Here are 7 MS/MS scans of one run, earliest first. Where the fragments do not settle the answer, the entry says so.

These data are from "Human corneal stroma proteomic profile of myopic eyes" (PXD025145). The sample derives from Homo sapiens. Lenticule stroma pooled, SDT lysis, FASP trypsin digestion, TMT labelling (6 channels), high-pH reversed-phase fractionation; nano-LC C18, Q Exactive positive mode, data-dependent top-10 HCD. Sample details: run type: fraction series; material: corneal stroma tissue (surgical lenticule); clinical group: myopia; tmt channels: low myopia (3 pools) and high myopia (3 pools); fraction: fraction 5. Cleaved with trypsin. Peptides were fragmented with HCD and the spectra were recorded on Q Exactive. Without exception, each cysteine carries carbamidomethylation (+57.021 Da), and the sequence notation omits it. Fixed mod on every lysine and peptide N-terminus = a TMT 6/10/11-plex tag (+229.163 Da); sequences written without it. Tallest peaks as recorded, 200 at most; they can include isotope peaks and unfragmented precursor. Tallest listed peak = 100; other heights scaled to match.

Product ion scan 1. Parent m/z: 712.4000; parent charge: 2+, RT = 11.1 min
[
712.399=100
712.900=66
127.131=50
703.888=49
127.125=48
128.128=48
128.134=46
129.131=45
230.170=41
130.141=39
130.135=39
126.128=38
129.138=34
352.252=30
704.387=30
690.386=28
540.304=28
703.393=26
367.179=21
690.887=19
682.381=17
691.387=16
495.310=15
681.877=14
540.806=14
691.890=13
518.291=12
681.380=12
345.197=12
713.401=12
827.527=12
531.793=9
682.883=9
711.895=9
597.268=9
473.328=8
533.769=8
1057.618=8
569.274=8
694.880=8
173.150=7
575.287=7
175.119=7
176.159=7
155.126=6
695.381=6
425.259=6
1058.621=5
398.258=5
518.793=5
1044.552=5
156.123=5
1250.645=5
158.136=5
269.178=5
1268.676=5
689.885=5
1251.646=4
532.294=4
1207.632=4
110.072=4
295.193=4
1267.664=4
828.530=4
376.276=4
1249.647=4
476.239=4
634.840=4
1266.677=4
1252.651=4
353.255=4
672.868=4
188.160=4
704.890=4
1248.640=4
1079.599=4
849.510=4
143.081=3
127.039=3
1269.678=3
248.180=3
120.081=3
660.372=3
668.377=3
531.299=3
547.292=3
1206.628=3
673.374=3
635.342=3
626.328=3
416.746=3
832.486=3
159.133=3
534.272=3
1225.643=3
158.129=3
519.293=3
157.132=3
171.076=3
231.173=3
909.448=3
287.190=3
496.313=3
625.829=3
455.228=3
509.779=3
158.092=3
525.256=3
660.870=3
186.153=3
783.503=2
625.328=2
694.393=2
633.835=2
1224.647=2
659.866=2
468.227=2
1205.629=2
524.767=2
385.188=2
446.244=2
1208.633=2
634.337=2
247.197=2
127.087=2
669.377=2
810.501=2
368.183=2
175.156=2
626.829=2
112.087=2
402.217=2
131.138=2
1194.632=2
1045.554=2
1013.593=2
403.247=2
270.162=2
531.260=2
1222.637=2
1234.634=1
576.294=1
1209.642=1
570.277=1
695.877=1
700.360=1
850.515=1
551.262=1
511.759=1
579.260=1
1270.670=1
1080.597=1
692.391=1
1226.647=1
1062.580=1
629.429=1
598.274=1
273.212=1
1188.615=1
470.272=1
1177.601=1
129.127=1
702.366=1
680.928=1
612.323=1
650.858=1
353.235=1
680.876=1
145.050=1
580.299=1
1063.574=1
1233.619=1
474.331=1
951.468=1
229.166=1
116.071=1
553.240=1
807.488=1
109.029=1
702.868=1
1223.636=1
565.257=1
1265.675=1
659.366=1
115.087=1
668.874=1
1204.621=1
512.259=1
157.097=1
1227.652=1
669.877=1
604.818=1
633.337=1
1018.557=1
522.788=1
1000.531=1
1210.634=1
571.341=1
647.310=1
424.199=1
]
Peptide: unknown
Neutral mass: 1422.785 Da

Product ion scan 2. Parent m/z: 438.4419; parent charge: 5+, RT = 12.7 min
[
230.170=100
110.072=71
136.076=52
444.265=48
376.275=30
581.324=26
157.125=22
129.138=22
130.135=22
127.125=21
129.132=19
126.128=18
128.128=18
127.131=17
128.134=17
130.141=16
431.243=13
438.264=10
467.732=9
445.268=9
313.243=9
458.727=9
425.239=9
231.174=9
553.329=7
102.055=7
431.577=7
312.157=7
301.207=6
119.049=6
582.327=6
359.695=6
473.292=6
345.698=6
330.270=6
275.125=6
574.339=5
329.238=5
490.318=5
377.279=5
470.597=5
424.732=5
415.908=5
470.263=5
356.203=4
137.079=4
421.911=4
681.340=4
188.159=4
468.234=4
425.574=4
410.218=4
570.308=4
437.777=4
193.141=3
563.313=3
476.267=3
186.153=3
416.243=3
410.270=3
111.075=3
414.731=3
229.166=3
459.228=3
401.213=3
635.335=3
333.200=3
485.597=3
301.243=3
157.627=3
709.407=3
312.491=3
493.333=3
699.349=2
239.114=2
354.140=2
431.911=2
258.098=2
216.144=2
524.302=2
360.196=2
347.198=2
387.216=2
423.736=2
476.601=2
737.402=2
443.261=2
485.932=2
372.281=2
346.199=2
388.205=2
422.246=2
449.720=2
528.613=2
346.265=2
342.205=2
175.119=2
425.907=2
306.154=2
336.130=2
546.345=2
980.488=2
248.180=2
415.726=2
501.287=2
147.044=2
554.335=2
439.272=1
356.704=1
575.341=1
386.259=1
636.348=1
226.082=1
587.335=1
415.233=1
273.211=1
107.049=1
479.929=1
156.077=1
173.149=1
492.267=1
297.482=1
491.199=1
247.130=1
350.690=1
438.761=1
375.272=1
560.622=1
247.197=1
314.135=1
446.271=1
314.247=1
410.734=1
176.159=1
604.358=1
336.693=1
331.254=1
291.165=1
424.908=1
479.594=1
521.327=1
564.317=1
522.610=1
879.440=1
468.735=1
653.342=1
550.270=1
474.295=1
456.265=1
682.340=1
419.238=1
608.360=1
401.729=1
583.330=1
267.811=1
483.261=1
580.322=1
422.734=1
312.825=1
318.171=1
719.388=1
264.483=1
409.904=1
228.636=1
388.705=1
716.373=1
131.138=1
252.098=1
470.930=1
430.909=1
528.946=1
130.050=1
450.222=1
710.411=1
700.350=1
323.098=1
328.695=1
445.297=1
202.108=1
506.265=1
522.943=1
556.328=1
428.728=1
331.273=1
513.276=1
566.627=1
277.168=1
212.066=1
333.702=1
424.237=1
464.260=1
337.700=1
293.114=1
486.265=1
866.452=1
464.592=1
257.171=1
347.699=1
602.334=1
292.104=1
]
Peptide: VDHHTDKYENNK at M+1
Certainty: almost certain
Could also be: none
Neutral mass: 2187.173 Da (M+1 peak)
Assignments: 230.170 [whole tag], 110.072 [H immonium], 136.076 [Y immonium], 444.265 [b2+], 376.275 [y1+], 581.324 [b3+], 129.138 [reporter], 130.135 [reporter], 127.125 [reporter], 129.132 [reporter], 126.128 [reporter], 128.128 [reporter], 127.131 [reporter], 128.134 [reporter], 130.141 [reporter], 431.243 [b7+++], 467.732 [b6++], 445.268 [b2+ iso1], 458.727 [b6-H2O++], 231.174 [whole tag iso1], 553.329 [a3+], 102.055 [E immonium], 431.577 [b7+++ iso1], 312.157 [b6+++], 582.327 [b3+ iso1], 359.695 [b4++], 473.292 [y2-NH3+], 275.125 [internal-HH], 574.339 [internal-TDK], 329.238 [b1+], 490.318 [y2+], 377.279 [y1+ iso1], 137.079 [Y immonium iso1], 468.234 [b6++ iso1], 410.218 [b5++], 563.313 [b3-H2O+], 111.075 [H immonium iso1], 459.228 [b6-H2O++ iso1], 401.213 [b5-H2O++], 485.597 [b8+++], 301.243 [a1+], 312.491 [b6+++ iso1], 493.333 [internal-KY-CO], 239.114 [internal-HT], 354.140 [internal-HTD], 431.911 [b7+++ iso2], 360.196 [b4++ iso1], 737.402 [internal-TDKY], 485.932 [b8+++ iso1], 528.613 [b9+++], 336.130 [internal-HTD-H2O], 554.335 [a3+ iso1], 575.341 [internal-TDK iso1], 587.335 [y3-NH3+], 491.199 [internal-DHHT], 247.130 [internal-HH-CO], 350.690 [b4-H2O++], 446.271 [b2+ iso2], 604.358 [y3+], 291.165 [b3++], 521.327 [internal-KY], 564.317 [b3-H2O+ iso1], 879.440 [y5-NH3+], 468.735 [b6++ iso2], 474.295 [y2-NH3+ iso1], 583.330 [b3+ iso2], 312.825 [b6+++ iso2], 716.373 [y4-NH3+], 131.138 [reporter], 528.946 [b9+++ iso1], 556.328 [internal-TDK-H2O], 566.627 [b10+++], 293.114 [internal-YE], 486.265 [b8+++ iso2]

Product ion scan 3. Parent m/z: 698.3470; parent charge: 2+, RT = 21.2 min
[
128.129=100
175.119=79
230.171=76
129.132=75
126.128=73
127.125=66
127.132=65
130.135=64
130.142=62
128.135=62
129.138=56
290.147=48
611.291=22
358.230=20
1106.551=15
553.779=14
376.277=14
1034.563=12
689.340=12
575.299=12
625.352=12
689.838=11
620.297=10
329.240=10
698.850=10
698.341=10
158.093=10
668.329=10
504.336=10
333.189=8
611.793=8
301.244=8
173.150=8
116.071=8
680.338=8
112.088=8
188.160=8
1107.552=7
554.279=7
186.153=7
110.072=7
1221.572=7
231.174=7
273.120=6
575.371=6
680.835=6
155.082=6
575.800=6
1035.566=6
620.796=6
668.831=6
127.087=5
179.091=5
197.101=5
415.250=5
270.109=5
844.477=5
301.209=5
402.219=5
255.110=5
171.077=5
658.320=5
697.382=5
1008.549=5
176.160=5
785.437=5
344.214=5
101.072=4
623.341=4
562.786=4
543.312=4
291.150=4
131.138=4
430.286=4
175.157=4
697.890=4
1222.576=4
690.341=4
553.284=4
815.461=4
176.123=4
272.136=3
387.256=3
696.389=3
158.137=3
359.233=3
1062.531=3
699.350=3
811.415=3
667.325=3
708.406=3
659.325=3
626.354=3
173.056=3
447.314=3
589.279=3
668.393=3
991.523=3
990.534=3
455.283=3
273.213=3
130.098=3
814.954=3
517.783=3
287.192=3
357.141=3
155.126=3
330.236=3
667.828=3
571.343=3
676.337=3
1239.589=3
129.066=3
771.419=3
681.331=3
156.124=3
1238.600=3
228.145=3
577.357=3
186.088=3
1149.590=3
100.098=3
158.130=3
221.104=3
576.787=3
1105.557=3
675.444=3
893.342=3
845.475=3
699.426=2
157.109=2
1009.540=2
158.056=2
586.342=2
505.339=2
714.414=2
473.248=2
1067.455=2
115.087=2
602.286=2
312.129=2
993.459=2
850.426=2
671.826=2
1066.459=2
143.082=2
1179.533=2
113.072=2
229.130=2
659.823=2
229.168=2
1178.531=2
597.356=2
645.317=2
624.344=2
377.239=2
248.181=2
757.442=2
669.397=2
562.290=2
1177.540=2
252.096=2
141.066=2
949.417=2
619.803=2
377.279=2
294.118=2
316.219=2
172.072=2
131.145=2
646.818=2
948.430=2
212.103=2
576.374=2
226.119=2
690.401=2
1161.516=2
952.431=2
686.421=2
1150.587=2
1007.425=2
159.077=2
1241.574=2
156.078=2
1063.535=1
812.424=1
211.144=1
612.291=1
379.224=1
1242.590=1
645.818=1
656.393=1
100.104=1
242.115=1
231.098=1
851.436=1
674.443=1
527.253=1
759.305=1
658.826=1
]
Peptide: VTFHPTGDDR with a sodium ion in place of a proton (+21.982 Da); the site is not settled
Certainty: highly likely
Could also be: none
Neutral mass: 1394.679 Da
Assignments: 128.129 [reporter], 175.119 [y1+], 230.171 [whole tag], 129.132 [reporter], 126.128 [reporter], 127.125 [reporter], 127.132 [reporter], 130.135 [reporter], 130.142 [reporter], 128.135 [reporter], 129.138 [reporter], 290.147 [y2+], 611.291 [b9++], 1106.551 [b8+], 553.779 [b8++], 689.340 [precursor-H2O++], 689.838 [precursor-H2O++ iso1], 329.240 [b1+], 158.093 [y1-NH3+], 611.793 [b9++ iso1], 301.244 [a1+], 112.088 [R-NH3 immonium], 1107.552 [b8+ iso1], 554.279 [b8++ iso1], 110.072 [H immonium], 1221.572 [b9+], 231.174 [whole tag iso1], 273.120 [y2-NH3+], 291.150 [y2+ iso1], 131.138 [reporter], 430.286 [b2+], 1222.576 [b9+ iso1], 690.341 [precursor-H2O++ iso2], 176.123 [y1+ iso1], 272.136 [y2-H2O+], 577.357 [b3+], 157.109 [y1-H2O+], 714.414 [b4+], 1067.455 [y9+], 602.286 [b9-H2O++], 131.145 [reporter], 686.421 [a4+], 612.291 [b9++ iso2]

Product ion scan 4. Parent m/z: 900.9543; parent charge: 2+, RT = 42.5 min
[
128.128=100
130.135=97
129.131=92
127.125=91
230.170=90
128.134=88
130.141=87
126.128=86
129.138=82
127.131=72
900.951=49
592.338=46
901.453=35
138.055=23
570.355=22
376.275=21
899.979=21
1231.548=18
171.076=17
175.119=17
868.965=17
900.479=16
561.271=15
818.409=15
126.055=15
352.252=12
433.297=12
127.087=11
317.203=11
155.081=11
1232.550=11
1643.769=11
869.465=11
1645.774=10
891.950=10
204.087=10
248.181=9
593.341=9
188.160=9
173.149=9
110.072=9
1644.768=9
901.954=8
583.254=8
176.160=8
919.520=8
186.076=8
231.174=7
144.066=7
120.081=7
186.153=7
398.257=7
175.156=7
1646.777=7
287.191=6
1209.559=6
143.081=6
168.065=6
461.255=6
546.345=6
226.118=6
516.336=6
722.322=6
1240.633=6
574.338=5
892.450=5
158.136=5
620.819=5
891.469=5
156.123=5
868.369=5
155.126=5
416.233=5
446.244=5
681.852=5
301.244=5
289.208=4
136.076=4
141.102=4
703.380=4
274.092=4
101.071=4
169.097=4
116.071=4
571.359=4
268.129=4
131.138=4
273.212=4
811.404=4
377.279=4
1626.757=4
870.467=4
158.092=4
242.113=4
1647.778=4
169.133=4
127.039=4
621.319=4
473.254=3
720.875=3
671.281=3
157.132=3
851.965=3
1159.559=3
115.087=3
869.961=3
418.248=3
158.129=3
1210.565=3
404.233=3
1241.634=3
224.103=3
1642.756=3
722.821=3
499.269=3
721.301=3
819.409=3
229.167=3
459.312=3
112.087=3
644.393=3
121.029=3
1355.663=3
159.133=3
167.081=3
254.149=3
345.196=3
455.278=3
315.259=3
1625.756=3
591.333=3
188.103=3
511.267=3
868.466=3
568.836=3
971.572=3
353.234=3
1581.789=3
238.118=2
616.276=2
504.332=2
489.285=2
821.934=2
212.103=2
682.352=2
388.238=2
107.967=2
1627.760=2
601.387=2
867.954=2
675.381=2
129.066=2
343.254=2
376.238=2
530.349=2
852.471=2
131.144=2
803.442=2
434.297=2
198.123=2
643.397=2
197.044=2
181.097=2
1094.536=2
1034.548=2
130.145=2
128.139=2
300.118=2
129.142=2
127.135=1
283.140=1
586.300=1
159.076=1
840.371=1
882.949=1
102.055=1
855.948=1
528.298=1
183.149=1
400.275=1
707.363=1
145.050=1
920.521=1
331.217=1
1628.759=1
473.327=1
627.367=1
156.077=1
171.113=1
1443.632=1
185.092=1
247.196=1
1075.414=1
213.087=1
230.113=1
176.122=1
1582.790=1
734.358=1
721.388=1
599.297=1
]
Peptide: SEDCFILDHGK + a sodium ion in place of a proton (+21.982 Da) (site open)
Certainty: highly likely
Could also be: none
Neutral mass: 1799.894 Da
Assignments: 128.128 [reporter], 130.135 [reporter], 129.131 [reporter], 127.125 [reporter], 230.170 [whole tag], 128.134 [reporter], 130.141 [reporter], 126.128 [reporter], 129.138 [reporter], 127.131 [reporter], 900.951 [precursor++], 901.453 [precursor++ iso1], 570.355 [y3+], 376.275 [y1+], 1231.548 [b8+], 561.271 [b3+], 433.297 [y2+], 317.203 [b1+], 1232.550 [b8+ iso1], 891.950 [precursor-H2O++], 110.072 [H immonium], 901.954 [precursor++ iso2], 231.174 [whole tag iso1], 120.081 [F immonium], 1240.633 [y8+], 892.450 [precursor-H2O++ iso1], 620.819 [y8++], 868.369 [b5+], 446.244 [b2+], 289.208 [a1+], 571.359 [y3+ iso1], 131.138 [reporter], 377.279 [y1+ iso1], 621.319 [y8++ iso1], 418.248 [a2+], 1241.634 [y8+ iso1], 721.301 [b4+], 1355.663 [y9+], 131.144 [reporter], 434.297 [y2+ iso1], 1094.536 [b7+], 130.145 [reporter], 128.139 [reporter], 129.142 [reporter], 127.135 [reporter], 840.371 [a5+], 102.055 [E immonium], 707.363 [y4+]

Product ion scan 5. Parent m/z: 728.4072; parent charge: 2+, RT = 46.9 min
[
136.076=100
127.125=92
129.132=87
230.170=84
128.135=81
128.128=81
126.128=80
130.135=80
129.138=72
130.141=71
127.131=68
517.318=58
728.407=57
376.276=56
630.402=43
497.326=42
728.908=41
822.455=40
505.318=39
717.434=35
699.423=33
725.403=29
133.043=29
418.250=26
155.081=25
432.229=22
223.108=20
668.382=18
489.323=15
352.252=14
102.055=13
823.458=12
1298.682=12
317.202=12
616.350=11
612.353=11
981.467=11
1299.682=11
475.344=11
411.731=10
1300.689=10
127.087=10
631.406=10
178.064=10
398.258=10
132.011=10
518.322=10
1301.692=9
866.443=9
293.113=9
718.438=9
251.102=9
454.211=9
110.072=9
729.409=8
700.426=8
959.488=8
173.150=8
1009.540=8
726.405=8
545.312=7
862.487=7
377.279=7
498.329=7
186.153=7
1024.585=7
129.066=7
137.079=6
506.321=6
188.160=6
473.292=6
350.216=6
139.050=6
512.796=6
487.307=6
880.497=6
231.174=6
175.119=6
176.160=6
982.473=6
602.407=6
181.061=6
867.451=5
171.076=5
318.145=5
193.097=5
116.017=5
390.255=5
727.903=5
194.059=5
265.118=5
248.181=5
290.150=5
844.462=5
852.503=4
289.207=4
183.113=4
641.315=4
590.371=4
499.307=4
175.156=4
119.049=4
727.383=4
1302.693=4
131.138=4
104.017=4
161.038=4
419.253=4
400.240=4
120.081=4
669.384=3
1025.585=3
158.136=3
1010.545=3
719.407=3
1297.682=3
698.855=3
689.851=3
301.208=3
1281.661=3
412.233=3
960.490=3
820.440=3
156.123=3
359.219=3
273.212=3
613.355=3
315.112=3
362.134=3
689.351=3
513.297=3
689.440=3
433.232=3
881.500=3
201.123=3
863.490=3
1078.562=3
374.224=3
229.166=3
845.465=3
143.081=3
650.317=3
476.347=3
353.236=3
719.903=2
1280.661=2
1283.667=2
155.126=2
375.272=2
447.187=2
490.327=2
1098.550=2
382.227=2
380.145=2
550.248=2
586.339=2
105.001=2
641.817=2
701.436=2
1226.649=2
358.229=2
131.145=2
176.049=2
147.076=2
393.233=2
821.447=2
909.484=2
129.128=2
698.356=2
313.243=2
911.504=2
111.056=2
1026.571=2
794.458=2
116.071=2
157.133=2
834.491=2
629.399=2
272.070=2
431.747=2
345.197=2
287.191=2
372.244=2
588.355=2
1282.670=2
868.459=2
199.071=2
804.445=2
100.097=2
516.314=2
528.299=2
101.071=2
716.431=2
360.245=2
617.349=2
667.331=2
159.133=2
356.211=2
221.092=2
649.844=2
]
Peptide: SDIAIDDVK, carrying a sodium ion in place of a proton (+21.982 Da) at an undetermined site
Certainty: highly likely
Could also be: none
Neutral mass: 1454.800 Da
Assignments: 127.125 [reporter], 129.132 [reporter], 230.170 [whole tag], 128.135 [reporter], 128.128 [reporter], 126.128 [reporter], 130.135 [reporter], 129.138 [reporter], 130.141 [reporter], 127.131 [reporter], 517.318 [a3+], 728.407 [precursor++], 376.276 [y1+], 728.908 [precursor++ iso1], 822.455 [y5-H2O+], 432.229 [b2+], 823.458 [y5-H2O+ iso1], 317.202 [b1+], 616.350 [b4+], 612.353 [y3+], 981.467 [b7+], 475.344 [y2+], 411.731 [y5-H2O++], 518.322 [a3+ iso1], 729.409 [precursor++ iso2], 545.312 [b3+], 377.279 [y1+ iso1], 1024.585 [y7+], 512.796 [y7++], 231.174 [whole tag iso1], 982.473 [b7+ iso1], 844.462 [b6+], 289.207 [a1+], 131.138 [reporter], 1025.585 [y7+ iso1], 719.407 [precursor-H2O++], 412.233 [y5-H2O++ iso1], 613.355 [y3+ iso1], 513.297 [y7++ iso1], 433.232 [b2+ iso1], 845.465 [b6+ iso1], 476.347 [y2+ iso1], 719.903 [precursor-H2O++ iso1], 131.145 [reporter], 129.128 [reporter], 911.504 [y6+], 588.355 [a4+], 617.349 [b4+ iso1]

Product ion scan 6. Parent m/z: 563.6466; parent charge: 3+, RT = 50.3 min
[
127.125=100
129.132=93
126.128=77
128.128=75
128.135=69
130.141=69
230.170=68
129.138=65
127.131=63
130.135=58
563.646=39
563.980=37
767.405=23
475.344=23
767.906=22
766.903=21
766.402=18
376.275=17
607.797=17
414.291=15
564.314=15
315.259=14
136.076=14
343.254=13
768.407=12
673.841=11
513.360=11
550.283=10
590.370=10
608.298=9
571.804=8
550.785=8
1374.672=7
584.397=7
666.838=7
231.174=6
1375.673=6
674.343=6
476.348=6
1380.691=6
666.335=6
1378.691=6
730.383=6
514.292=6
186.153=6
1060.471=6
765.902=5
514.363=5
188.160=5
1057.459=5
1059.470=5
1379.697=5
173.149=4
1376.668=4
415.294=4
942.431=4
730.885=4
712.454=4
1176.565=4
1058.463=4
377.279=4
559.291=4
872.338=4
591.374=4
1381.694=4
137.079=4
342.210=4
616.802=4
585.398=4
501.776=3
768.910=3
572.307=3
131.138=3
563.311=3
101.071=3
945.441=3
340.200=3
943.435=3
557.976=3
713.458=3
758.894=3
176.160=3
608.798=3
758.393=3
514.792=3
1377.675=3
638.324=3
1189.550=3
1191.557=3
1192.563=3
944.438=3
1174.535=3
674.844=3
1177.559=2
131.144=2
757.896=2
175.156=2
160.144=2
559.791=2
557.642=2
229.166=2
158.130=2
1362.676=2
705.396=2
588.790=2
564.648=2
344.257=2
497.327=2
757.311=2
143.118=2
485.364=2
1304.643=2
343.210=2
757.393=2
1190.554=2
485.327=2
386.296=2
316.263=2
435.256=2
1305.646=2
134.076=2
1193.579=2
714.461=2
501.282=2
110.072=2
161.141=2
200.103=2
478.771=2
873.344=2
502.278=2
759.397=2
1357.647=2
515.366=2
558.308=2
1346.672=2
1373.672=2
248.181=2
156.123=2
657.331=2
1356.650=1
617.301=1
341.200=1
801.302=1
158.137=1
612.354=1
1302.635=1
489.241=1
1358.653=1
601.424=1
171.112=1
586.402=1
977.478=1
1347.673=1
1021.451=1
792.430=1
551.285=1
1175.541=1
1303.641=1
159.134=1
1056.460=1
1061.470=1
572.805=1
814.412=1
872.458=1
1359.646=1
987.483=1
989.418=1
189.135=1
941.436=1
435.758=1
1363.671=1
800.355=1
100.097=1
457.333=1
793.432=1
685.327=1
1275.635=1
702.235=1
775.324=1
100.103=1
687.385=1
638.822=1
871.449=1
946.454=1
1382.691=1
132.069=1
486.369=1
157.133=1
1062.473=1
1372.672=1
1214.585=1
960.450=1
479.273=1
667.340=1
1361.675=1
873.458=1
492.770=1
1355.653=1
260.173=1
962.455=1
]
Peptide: IAVAQYSDDVK and a sodium ion in place of a proton (+21.982 Da), position not fixed by the fragments
Certainty: highly likely
Could also be: none
Neutral mass: 1687.918 Da
Assignments: 127.125 [reporter], 129.132 [reporter], 126.128 [reporter], 128.128 [reporter], 128.135 [reporter], 130.141 [reporter], 230.170 [whole tag], 129.138 [reporter], 127.131 [reporter], 130.135 [reporter], 563.646 [precursor+++], 563.980 [precursor+++ iso1], 475.344 [y2+], 376.275 [y1+], 414.291 [b2+], 564.314 [precursor+++ iso2], 315.259 [a1+], 136.076 [Y immonium], 343.254 [b1+], 673.841 [y10++], 513.360 [b3+], 590.370 [y3+], 584.397 [b4+], 231.174 [whole tag iso1], 674.343 [y10++ iso1], 476.348 [y2+ iso1], 514.363 [b3+ iso1], 415.294 [b2+ iso1], 712.454 [b5+], 1176.565 [y8+], 377.279 [y1+ iso1], 591.374 [y3+ iso1], 137.079 [Y immonium iso1], 585.398 [b4+ iso1], 131.138 [reporter], 101.071 [Q immonium], 557.976 [precursor-NH3+++], 713.458 [b5+ iso1], 638.324 [y9++], 674.844 [y10++ iso2], 1177.559 [y8+ iso1], 131.144 [reporter], 557.642 [precursor-H2O+++], 588.790 [y8++], 564.648 [precursor+++ iso3], 344.257 [b1+ iso1], 485.364 [a3+], 386.296 [a2+], 316.263 [a1+ iso1], 714.461 [b5+ iso2], 515.366 [b3+ iso2], 558.308 [precursor-NH3+++ iso1], 1346.672 [y10+], 489.241 [y6++], 586.402 [b4+ iso2], 977.478 [y6+], 1347.673 [y10+ iso1], 814.412 [y5+], 457.333 [y2-H2O+], 1275.635 [y9+], 638.822 [y9++ iso1], 486.369 [a3+ iso1], 1214.585 [b9+], 960.450 [y6-NH3+]

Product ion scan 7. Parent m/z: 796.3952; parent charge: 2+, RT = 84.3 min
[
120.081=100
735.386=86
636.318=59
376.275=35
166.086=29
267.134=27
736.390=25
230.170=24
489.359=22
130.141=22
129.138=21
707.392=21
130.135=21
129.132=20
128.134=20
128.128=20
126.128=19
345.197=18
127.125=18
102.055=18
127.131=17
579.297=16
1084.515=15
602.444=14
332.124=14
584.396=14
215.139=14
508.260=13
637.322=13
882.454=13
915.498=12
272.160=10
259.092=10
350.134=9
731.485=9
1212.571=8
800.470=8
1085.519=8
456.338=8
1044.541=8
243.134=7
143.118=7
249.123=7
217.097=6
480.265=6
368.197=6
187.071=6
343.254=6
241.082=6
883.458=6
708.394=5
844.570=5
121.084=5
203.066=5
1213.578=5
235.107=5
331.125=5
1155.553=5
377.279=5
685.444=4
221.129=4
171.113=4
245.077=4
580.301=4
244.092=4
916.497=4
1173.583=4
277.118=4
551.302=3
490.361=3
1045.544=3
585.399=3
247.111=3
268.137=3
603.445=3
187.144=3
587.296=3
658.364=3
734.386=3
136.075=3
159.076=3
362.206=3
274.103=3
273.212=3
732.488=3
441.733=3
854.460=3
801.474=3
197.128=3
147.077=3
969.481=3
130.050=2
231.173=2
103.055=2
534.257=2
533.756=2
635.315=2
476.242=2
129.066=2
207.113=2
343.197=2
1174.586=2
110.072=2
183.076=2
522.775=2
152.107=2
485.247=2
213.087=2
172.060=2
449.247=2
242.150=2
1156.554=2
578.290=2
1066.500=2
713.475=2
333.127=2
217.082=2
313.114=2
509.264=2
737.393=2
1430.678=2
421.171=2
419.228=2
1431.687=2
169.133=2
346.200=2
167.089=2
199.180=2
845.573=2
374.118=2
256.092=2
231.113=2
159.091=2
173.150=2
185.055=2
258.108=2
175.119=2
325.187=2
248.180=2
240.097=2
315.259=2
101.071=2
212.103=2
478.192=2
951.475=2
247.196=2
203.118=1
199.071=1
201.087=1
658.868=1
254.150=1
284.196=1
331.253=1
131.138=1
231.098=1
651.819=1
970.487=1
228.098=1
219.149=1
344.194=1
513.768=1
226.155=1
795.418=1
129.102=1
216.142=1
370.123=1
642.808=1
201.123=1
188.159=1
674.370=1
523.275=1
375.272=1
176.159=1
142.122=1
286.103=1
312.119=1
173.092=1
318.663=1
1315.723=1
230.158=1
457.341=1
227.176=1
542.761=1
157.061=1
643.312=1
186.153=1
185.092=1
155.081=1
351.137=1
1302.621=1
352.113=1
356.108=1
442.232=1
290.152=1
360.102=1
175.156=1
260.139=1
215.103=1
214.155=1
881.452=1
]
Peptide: DYAGVFSDAGLTF
Certainty: almost certain
Could also be: none
Mass error: -0.6 ppm | Neutral mass: 1590.776 Da
Assignments: 120.081 [F immonium], 735.386 [b5+], 636.318 [b4+], 166.086 [y1+], 267.134 [y2+], 736.390 [b5+ iso1], 230.170 [whole tag], 130.141 [reporter], 129.138 [reporter], 707.392 [a5+], 130.135 [reporter], 129.132 [reporter], 128.134 [reporter], 128.128 [reporter], 126.128 [reporter], 345.197 [b1+], 127.125 [reporter], 127.131 [reporter], 579.297 [b3+], 1084.515 [b8+], 332.124 [internal-FSD-H2O], 215.139 [internal-LT], 508.260 [b2+], 637.322 [b4+ iso1], 882.454 [b6+], 272.160 [internal-GLT], 350.134 [internal-FSD], 1212.571 [b10+], 1085.519 [b8+ iso1], 143.118 [internal-GL-CO], 249.123 [y2-H2O+], 480.265 [a2+], 187.071 [internal-DA], 883.458 [b6+ iso1], 708.394 [a5+ iso1], 121.084 [F immonium iso1], 203.066 [internal-SD], 1213.578 [b10+ iso1], 235.107 [internal-YA], 331.125 [internal-SDAG], 1155.553 [b9+], 171.113 [internal-GL], 580.301 [b3+ iso1], 244.092 [internal-DAG], 551.302 [a3+], 268.137 [y2+ iso1], 187.144 [internal-LT-CO], 136.075 [Y immonium], 159.076 [internal-DA-CO], 362.206 [y3-H2O+], 274.103 [internal-SDA], 854.460 [a6+], 197.128 [internal-LT-H2O], 969.481 [b7+], 231.173 [whole tag iso1], 129.066 [internal-AG], 207.113 [internal-YA-CO], 343.197 [internal-AGLT], 242.150 [internal-AGL], 1156.554 [b9+ iso1], 1066.500 [b8-H2O+], 333.127 [internal-FSD-H2O iso1], 509.264 [b2+ iso1], 737.393 [b5+ iso2], 421.171 [internal-FSDA], 419.228 [y4-H2O+], 346.200 [b1+ iso1], 167.089 [y1+ iso1], 256.092 [internal-SDA-H2O], 185.055 [internal-SD-H2O], 101.071 [internal-AG-CO], 951.475 [b7-H2O+], 254.150 [internal-GLT-H2O], 131.138 [reporter], 970.487 [b7+ iso1], 216.142 [internal-LT iso1], 351.137 [internal-FSD iso1]